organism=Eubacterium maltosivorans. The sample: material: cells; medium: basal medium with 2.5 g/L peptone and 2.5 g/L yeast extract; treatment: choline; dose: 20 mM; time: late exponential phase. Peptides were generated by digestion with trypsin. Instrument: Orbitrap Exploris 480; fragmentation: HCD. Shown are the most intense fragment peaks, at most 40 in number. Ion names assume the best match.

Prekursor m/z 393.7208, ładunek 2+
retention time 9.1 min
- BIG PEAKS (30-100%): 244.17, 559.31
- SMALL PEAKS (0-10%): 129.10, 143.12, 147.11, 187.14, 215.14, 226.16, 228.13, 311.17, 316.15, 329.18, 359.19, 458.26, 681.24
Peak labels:
- y1 +K, 147.11
- y2 +P, 244.17
- y3 +D, 359.19
- y4 +V, 458.26
- y5 +T, 559.31
- b3 +GGI, 228.13
- b4 +T, 329.18
- y1-H2O, 129.10
- y2-H2O, 226.16
- b4-H2O, 311.17
- int. IT-CO, 187.14
- int. IT, 215.14
- int. TVD, 316.15
Candidate: GGITVDPK, 0.99
Monoisotopic mass: 785.4283 Da
Precursor error: -1.6 ppm
Intensity explained: 96%
Cleavages seen: 5 of 7
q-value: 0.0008
Organism: Eubacterium maltosivorans
Observed mass: 785.427 Da
Order not shown by the fragments: G1-I3